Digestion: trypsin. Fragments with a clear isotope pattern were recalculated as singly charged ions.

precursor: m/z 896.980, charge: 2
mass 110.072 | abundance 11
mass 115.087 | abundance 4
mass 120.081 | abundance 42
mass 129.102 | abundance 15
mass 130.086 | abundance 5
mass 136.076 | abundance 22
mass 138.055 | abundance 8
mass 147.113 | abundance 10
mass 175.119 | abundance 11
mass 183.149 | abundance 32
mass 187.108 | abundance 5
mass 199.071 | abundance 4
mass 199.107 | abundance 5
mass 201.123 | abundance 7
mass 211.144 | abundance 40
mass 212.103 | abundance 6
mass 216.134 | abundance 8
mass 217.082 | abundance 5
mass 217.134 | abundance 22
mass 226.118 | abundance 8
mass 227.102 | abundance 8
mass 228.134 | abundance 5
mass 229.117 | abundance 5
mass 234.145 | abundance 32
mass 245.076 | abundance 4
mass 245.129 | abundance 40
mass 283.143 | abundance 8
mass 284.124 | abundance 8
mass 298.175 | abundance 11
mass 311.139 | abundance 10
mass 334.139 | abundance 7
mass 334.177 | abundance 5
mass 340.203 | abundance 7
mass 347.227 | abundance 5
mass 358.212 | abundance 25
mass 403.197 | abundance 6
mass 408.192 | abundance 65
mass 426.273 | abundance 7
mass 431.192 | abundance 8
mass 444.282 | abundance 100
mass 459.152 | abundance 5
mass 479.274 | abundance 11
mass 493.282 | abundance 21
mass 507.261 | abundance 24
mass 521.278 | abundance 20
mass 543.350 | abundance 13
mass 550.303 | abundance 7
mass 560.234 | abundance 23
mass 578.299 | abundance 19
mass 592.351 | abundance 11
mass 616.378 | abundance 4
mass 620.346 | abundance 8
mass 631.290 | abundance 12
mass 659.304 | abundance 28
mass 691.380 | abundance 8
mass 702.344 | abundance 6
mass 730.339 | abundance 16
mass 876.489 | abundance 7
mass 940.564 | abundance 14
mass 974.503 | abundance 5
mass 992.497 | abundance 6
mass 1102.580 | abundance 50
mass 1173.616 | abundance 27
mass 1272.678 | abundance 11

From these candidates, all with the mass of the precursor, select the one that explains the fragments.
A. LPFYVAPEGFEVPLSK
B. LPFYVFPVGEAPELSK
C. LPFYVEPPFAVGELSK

Option A, LPFYVAPEGFEVPLSK. Matching b and y ions: 15 for A, 9 for B and 9 for C.

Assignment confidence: firm
Assigned peaks:
| m/z | ion |
|---|---|
| 147.113 | y1 |
| 234.145 | y2 |
| 347.227 | y3 |
| 444.282 | y4 |
| 543.350 | y5 |
| 876.489 | y8 |
| 1102.580 | y10 |
| 1173.616 | y11 |
| 1272.678 | y12 |
| 211.144 | b2 |
| 358.212 | b3 |
| 521.278 | b4 |
| 620.346 | b5 |
| 691.380 | b6 |
| 974.503 | b9 |
| 129.102 | y1-H2O |
| 130.086 | y1-NH3 |
| 216.134 | y2-H2O |
| 426.273 | y4-H2O |
| 578.299 | y11-H2O 2+ |
| 340.203 | b3-H2O |
| 183.149 | a2 |
| 493.282 | a4 |
| 592.351 | a5 |
| 199.107 | internal PE-CO |
| 201.123 | internal LS |
| 217.134 | internal PF-CO |
| 227.102 | internal PE |
| 229.117 | internal EV |
| 245.129 | internal PF |
| 283.143 | internal FY-CO |
| 284.124 | internal PEG |
| 298.175 | internal PLS |
| 311.139 | internal FY |
| 334.139 | internal EGF |
| 334.177 | internal YVA |
| 408.192 | internal PFY |
| 431.192 | internal PEGF |
| 507.261 | internal PFYV |
| 560.234 | internal PEGFE |
| 659.304 | internal PEGFEV |
| 120.081 | imm(F) |
| 136.076 | imm(Y) |